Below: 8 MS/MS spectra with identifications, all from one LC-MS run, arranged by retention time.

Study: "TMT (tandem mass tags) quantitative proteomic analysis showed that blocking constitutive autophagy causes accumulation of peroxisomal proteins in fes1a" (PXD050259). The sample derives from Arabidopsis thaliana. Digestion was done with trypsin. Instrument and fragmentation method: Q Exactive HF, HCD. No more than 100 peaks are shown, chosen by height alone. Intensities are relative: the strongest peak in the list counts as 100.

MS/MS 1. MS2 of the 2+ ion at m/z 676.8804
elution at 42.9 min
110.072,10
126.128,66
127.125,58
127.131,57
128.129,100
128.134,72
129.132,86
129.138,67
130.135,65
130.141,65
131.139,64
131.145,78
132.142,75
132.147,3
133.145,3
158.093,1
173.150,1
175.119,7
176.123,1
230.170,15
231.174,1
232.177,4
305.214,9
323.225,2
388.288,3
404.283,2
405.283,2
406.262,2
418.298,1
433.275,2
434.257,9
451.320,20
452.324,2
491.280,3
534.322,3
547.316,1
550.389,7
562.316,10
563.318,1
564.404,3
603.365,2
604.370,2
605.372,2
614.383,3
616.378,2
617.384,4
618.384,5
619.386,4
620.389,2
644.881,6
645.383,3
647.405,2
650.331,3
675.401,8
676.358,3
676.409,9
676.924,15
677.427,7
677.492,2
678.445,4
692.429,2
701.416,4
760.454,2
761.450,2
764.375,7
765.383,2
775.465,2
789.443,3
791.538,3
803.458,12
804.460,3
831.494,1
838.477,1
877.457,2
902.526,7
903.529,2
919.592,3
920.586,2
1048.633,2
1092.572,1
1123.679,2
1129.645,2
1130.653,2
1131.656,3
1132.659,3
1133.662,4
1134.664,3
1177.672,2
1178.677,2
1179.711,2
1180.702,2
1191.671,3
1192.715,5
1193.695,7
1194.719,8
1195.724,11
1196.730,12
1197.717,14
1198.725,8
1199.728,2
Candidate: [TMTpro]-NIEVAVM[Oxidation]TR
Conf.: 90%
Other candidates: nothing close
Bond coverage: 3 of 8
Peak assignments: 126.128 [reporter], 127.125 [reporter], 127.131 [reporter], 128.129 [reporter], 128.134 [reporter], 129.132 [reporter], 129.138 [reporter], 130.135 [reporter], 130.141 [reporter], 131.139 [reporter], 131.145 [reporter], 132.142 [reporter], 132.147 [reporter], 133.145 [reporter], 158.093 [y1-NH3], 175.119 [y1], 176.123 [y1 iso1], 305.214 [tag ion], 644.881 [precursor-CH4SO++], 645.383 [precursor-CH4SO++ iso1], 760.454 [b4], 831.494 [b5]

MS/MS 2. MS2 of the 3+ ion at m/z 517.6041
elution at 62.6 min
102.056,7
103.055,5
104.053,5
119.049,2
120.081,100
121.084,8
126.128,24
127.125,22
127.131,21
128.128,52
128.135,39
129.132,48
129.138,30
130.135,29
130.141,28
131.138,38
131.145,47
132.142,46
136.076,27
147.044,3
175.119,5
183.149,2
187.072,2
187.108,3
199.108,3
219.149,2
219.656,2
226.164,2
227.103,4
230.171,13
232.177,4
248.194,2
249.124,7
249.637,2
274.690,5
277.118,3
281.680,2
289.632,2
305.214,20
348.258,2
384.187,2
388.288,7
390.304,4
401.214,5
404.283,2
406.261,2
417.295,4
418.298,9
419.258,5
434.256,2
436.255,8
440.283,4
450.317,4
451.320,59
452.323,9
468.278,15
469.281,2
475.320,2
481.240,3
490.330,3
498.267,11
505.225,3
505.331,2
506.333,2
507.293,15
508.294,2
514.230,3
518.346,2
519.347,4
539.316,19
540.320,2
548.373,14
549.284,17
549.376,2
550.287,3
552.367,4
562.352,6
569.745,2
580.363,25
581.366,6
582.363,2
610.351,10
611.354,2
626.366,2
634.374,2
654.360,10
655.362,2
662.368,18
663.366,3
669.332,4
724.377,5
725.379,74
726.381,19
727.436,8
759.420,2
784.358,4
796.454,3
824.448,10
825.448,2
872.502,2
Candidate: [TMTpro]-MAFLDGNPPER
Conf.: 99%
Other candidates: nothing close
Bond coverage: 8 of 10
Peak assignments: 102.056 [immonium E], 104.053 [immonium M], 120.081 [immonium F], 121.084 [immonium F iso1], 126.128 [reporter], 127.125 [reporter], 127.131 [reporter], 128.128 [reporter], 128.135 [reporter], 129.132 [reporter], 129.138 [reporter], 130.135 [reporter], 130.141 [reporter], 131.138 [reporter], 131.145 [reporter], 132.142 [reporter], 175.119 [y1], 249.637 [y4++], 305.214 [tag ion], 384.187 [y3-NH3], 401.214 [y3], 436.255 [b1], 481.240 [y4-NH3], 498.267 [y4], 507.293 [b2], 508.294 [b2 iso1], 626.366 [a3], 654.360 [b3], 655.362 [b3 iso1], 669.332 [y6], 784.358 [y7]

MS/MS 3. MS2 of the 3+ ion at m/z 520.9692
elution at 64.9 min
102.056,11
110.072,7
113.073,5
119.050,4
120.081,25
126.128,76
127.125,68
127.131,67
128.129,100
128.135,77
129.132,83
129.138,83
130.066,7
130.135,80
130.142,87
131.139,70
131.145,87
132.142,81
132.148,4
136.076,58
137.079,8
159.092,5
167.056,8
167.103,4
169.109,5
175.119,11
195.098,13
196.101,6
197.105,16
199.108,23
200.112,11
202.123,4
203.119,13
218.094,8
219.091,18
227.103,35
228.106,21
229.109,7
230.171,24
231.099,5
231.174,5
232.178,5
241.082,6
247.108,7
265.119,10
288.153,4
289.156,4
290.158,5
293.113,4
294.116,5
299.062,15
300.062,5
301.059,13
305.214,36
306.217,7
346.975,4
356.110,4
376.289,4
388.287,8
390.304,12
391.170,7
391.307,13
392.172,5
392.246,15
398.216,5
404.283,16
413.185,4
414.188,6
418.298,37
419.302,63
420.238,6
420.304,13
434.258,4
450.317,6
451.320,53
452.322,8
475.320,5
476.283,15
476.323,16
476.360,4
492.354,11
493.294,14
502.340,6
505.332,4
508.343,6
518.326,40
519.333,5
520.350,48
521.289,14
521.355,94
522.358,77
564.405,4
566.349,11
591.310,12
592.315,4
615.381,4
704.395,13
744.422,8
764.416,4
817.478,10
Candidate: [TMTpro]-VNPELIDSTIR
Conf.: 90%
Other candidates: nothing close
Bond coverage: 8 of 10
Peak assignments: 102.056 [immonium E], 126.128 [reporter], 127.125 [reporter], 127.131 [reporter], 128.129 [reporter], 128.135 [reporter], 129.132 [reporter], 129.138 [reporter], 130.135 [reporter], 130.142 [reporter], 131.139 [reporter], 131.145 [reporter], 132.142 [reporter], 132.148 [reporter], 175.119 [y1], 305.214 [tag ion], 306.217 [tag ion iso1], 376.289 [a1], 404.283 [b1], 476.283 [y4], 518.326 [b2], 519.333 [b2 iso1], 591.310 [y5], 592.315 [y5 iso1], 615.381 [b3], 704.395 [y6], 744.422 [b4], 817.478 [y7]

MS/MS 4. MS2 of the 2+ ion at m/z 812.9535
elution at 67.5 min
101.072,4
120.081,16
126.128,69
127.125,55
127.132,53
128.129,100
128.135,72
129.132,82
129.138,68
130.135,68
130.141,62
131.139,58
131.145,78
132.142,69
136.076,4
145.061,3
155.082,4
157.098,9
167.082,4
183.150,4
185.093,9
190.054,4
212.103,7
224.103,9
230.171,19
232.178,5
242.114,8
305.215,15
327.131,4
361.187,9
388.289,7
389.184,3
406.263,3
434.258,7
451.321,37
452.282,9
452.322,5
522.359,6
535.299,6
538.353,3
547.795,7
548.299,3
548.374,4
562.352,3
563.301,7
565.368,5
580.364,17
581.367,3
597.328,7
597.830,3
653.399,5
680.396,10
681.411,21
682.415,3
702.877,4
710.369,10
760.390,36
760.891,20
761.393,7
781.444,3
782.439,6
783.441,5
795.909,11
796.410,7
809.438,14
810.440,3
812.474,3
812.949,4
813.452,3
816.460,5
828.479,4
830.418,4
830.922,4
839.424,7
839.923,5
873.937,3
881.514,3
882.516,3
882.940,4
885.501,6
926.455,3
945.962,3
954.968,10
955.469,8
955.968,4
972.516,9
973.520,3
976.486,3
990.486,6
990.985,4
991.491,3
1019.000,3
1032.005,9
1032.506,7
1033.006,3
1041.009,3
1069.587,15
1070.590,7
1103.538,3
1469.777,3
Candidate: [TMTpro]-EEFVYMAK[TMTpro]
Conf.: 99%
Other candidates: nothing close
Bond coverage: 7 of 7
Peak assignments: 120.081 [immonium F], 126.128 [reporter], 127.125 [reporter], 127.132 [reporter], 128.129 [reporter], 128.135 [reporter], 129.132 [reporter], 129.138 [reporter], 130.135 [reporter], 130.141 [reporter], 131.139 [reporter], 131.145 [reporter], 132.142 [reporter], 136.076 [immonium Y], 305.215 [tag ion], 406.263 [a1], 434.258 [b1], 451.321 [y1], 452.322 [y1 iso1], 522.359 [y2], 563.301 [b2], 653.399 [y3], 710.369 [b3], 781.444 [a4], 809.438 [b4], 810.440 [b4 iso1], 812.949 [precursor++], 813.452 [precursor++ iso1], 816.460 [y4], 1103.538 [b6]

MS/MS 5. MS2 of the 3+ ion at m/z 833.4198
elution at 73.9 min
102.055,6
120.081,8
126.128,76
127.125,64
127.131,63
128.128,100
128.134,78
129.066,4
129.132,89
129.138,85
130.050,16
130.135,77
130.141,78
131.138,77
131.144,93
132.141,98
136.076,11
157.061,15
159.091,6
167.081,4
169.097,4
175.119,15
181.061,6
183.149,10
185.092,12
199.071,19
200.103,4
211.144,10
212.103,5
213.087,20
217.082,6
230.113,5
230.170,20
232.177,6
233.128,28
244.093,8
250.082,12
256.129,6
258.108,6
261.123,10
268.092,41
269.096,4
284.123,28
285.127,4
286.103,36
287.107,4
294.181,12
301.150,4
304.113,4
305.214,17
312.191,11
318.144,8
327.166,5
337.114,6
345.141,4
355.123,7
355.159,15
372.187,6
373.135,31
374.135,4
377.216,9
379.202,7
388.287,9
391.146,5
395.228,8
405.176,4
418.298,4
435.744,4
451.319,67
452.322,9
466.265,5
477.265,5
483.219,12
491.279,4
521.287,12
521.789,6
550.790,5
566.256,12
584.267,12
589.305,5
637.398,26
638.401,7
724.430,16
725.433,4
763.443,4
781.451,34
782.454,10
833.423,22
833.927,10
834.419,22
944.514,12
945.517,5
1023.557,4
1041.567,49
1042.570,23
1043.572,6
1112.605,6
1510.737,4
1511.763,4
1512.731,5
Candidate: [Acetyl]-SSSSPDAAQTPLTTAPYGSWK[TMTpro]
Conf.: 99%
Other candidates: nothing close
Bond coverage: 10 of 20
Peak assignments: 102.055 [a1], 126.128 [reporter], 127.125 [reporter], 127.131 [reporter], 128.128 [reporter], 128.134 [reporter], 129.132 [reporter], 129.138 [reporter], 130.135 [reporter], 130.141 [reporter], 131.138 [reporter], 131.144 [reporter], 132.141 [reporter], 136.076 [immonium Y], 159.091 [immonium W], 199.071 [b2-H2O], 217.082 [b2], 258.108 [int. DAA], 284.123 [int. PDA], 285.127 [int. PDA iso1], 286.103 [b3-H2O], 287.107 [b3-H2O iso1], 294.181 [int. TPL-H2O], 301.150 [int. AQT], 304.113 [b3], 305.214 [tag ion], 312.191 [int. TPL], 318.144 [int. PYG], 327.166 [int. QTP], 355.159 [int. PDAA], 372.187 [int. AAQT], 373.135 [b4-H2O], 374.135 [b4-H2O iso1], 391.146 [b4], 405.176 [int. PYGS], 451.319 [y1], 452.322 [y1 iso1], 483.219 [int. PDAAQ], 521.287 [y6++], 521.789 [y6++ iso1], 584.267 [int. PDAAQT], 637.398 [y2], 638.401 [y2 iso1], 724.430 [y3], 725.433 [y3 iso1], 763.443 [y4-H2O], 781.451 [y4], 782.454 [y4 iso1], 944.514 [y5], 945.517 [y5 iso1], 1023.557 [y6-H2O], 1041.567 [y6], 1042.570 [y6 iso1], 1043.572 [y6 iso2], 1112.605 [y7]

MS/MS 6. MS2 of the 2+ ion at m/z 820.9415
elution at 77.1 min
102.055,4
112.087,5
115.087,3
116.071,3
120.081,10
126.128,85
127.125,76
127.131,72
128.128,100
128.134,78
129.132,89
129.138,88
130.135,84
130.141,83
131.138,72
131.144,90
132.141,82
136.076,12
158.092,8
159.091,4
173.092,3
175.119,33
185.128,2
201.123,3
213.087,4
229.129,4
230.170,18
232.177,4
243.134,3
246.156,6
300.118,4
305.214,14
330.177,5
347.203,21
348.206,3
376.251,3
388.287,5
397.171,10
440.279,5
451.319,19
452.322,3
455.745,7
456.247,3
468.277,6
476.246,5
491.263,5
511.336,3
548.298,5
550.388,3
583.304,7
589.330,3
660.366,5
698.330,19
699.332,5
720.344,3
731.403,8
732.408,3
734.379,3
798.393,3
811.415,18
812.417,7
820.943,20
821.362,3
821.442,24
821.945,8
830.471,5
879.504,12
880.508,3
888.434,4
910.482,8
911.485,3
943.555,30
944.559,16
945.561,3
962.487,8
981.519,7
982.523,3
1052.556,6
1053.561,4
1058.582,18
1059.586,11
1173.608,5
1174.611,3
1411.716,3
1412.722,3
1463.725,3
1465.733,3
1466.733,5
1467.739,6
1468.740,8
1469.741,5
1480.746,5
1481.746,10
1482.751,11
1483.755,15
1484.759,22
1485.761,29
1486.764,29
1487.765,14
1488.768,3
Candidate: [TMTpro]-YDDLVAAIETAR
Conf.: 99%
Other candidates: nothing close
Bond coverage: 11 of 11
Peak assignments: 102.055 [immonium E], 112.087 [immonium R-NH3], 126.128 [reporter], 127.125 [reporter], 127.131 [reporter], 128.128 [reporter], 128.134 [reporter], 129.132 [reporter], 129.138 [reporter], 130.135 [reporter], 130.141 [reporter], 131.138 [reporter], 131.144 [reporter], 132.141 [reporter], 136.076 [immonium Y], 158.092 [y1-NH3], 173.092 [int. TA], 175.119 [y1], 185.128 [int. AI], 229.129 [y2-NH3], 243.134 [int. IE], 246.156 [y2], 305.214 [tag ion], 330.177 [y3-NH3], 347.203 [y3], 348.206 [y3 iso1], 440.279 [a1], 468.277 [b1], 476.246 [y4], 583.304 [b2], 589.330 [y5], 660.366 [y6], 698.330 [b3], 699.332 [b3 iso1], 731.403 [y7], 732.408 [y7 iso1], 811.415 [b4], 812.417 [b4 iso1], 820.943 [precursor++], 821.442 [precursor++ iso1], 821.945 [precursor++ iso2], 830.471 [y8], 910.482 [b5], 911.485 [b5 iso1], 943.555 [y9], 944.559 [y9 iso1], 945.561 [y9 iso2], 981.519 [b6], 982.523 [b6 iso1], 1052.556 [b7], 1053.561 [b7 iso1], 1058.582 [y10], 1059.586 [y10 iso1], 1173.608 [y11], 1174.611 [y11 iso1]

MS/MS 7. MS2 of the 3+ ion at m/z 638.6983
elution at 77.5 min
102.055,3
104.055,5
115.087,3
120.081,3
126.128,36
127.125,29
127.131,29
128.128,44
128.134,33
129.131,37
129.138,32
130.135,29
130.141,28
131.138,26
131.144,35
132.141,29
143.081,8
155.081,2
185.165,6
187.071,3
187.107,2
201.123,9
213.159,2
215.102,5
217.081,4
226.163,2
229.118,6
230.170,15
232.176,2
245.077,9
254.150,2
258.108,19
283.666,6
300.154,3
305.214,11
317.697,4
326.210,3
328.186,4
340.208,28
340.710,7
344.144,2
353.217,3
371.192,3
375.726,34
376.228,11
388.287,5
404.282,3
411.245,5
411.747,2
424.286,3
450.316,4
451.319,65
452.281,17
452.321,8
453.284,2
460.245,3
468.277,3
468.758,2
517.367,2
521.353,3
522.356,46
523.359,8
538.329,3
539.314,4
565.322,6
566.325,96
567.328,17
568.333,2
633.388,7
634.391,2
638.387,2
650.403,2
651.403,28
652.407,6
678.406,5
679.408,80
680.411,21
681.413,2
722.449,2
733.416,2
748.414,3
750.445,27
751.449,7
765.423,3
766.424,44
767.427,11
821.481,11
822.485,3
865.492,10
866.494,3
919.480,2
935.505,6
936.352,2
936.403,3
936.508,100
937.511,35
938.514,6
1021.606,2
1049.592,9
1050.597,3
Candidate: [TMTpro]-FNIAADLVDEAK[TMTpro]
Conf.: 99%
Other candidates: nothing close
Bond coverage: 11 of 11
Peak assignments: 102.055 [immonium E], 115.087 [int. AA-CO], 120.081 [immonium F], 126.128 [reporter], 127.125 [reporter], 127.131 [reporter], 128.128 [reporter], 128.134 [reporter], 129.131 [reporter], 129.138 [reporter], 130.135 [reporter], 130.141 [reporter], 131.138 [reporter], 131.144 [reporter], 132.141 [reporter], 143.081 [int. AA], 185.165 [int. LV-CO], 187.071 [int. AD], 187.107 [int. VD-CO], 201.123 [int. DL-CO], 213.159 [int. LV], 215.102 [int. VD], 217.081 [int. DE-CO], 226.163 [y1++], 229.118 [int. DL], 245.077 [int. DE], 258.108 [int. AAD], 300.154 [int. ADL], 305.214 [tag ion], 328.186 [int. DLV], 344.144 [int. VDE], 371.192 [int. IAAD], 424.286 [a1], 451.319 [y1], 452.281 [b1], 452.321 [y1 iso1], 453.284 [b1 iso1], 522.356 [y2], 523.359 [y2 iso1], 538.329 [a2], 566.325 [b2], 567.328 [b2 iso1], 568.333 [b2 iso2], 633.388 [y3-H2O], 634.391 [y3-H2O iso1], 651.403 [y3], 652.407 [y3 iso1], 679.408 [b3], 680.411 [b3 iso1], 681.413 [b3 iso2], 722.449 [a4], 733.416 [b4-NH3], 748.414 [y4-H2O], 750.445 [b4], 751.449 [b4 iso1], 766.424 [y4], 767.427 [y4 iso1], 821.481 [b5], 822.485 [b5 iso1], 865.492 [y5], 866.494 [y5 iso1], 919.480 [b6-NH3], 936.508 [b6], 937.511 [b6 iso1], 938.514 [b6 iso2], 1049.592 [b7], 1050.597 [b7 iso1]

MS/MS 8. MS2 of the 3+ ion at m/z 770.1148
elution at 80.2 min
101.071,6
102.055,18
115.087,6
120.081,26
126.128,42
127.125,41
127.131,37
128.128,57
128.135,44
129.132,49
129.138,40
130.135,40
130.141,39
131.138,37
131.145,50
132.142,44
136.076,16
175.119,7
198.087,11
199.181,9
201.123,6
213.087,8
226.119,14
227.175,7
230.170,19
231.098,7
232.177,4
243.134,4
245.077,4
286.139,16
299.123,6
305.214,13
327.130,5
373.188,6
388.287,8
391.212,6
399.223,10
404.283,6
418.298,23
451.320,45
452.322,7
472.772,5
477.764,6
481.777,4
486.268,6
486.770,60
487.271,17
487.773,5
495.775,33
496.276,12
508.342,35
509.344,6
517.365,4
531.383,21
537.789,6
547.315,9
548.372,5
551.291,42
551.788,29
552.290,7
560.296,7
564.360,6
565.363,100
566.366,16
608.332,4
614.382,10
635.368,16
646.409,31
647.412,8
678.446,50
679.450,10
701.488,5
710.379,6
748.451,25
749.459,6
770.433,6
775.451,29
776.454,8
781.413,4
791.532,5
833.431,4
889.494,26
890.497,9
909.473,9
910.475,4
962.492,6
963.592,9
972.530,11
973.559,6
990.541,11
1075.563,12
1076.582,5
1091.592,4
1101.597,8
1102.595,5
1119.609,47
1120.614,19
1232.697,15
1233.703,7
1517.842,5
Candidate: [TMTpro]-LLDENTELLGDIIGGK[TMTpro]
Conf.: 99%
Other candidates: nothing close
Bond coverage: 11 of 15
Peak assignments: 102.055 [immonium E], 126.128 [reporter], 127.125 [reporter], 127.131 [reporter], 128.128 [reporter], 128.135 [reporter], 129.132 [reporter], 129.138 [reporter], 130.135 [reporter], 130.141 [reporter], 131.138 [reporter], 131.145 [reporter], 132.142 [reporter], 286.139 [int. LGD], 305.214 [tag ion], 399.223 [int. LLGD], 418.298 [b1], 451.320 [y1], 452.322 [y1 iso1], 508.342 [y2], 509.344 [y2 iso1], 531.383 [b2], 565.363 [y3], 566.366 [y3 iso1], 646.409 [b3], 647.412 [b3 iso1], 678.446 [y4], 679.450 [y4 iso1], 775.451 [b4], 776.454 [b4 iso1], 791.532 [y5], 889.494 [b5], 890.497 [b5 iso1], 972.530 [b6-H2O], 990.541 [b6]